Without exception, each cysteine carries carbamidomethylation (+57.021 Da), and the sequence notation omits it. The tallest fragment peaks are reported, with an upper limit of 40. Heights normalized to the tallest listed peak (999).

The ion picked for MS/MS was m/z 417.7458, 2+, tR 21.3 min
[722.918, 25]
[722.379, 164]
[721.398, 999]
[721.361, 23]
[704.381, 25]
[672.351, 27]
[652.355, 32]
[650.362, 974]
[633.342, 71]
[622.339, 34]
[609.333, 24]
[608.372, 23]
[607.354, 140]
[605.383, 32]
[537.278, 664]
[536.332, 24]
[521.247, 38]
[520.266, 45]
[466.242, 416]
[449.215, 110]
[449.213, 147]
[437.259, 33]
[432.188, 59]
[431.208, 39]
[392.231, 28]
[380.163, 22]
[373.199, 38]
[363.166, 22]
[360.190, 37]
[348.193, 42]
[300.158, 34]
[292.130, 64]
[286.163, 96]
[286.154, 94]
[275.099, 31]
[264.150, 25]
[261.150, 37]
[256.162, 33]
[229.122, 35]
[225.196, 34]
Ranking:
* IALAYQR (confidence 75%)
* IAIAYQR (confidence 20%)
I/L variants: identical fragment masses.
Measured neutral mass: 833.477 Da
What each peak is under the best match:
[722.918, 25] "?"
[722.379, 164] "?"
[721.398, 999] "y6"
[721.361, 23] "?"
[704.381, 25] "y6-NH3"
[672.351, 27] "?"
[652.355, 32] "?"
[650.362, 974] "y5"
[633.342, 71] "y5-NH3"
[622.339, 34] "?"
[609.333, 24] "?"
[608.372, 23] "?"
[607.354, 140] "?"
[605.383, 32] "?"
[537.278, 664] "y4"
[536.332, 24] "?"
[521.247, 38] "?"
[520.266, 45] "?"
[466.242, 416] "y3"
[449.215, 110] "y3-NH3"
[449.213, 147] "?"
[437.259, 33] "?"
[432.188, 59] "?"
[431.208, 39] "?"
[392.231, 28] "?"
[380.163, 22] "?"
[373.199, 38] "?"
[363.166, 22] "internal AYQ"
[360.190, 37] "?"
[348.193, 42] "internal LAY"
[300.158, 34] "?"
[292.130, 64] "internal YQ"
[286.163, 96] "?"
[286.154, 94] "y2-NH3"
[275.099, 31] "?"
[264.150, 25] "?"
[261.150, 37] "?"
[256.162, 33] "?"
[229.122, 35] "?"
[225.196, 34] "?"

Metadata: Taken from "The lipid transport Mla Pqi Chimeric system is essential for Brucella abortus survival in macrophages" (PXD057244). The sample was obtained from Brucella abortus. Sample conditions: material: cell lysate; extract: Strep-tag affinity pull-down of MpcA (MagStrep XT beads). The proteins had been digested by trypsin. MS instrument: timsTOF Pro.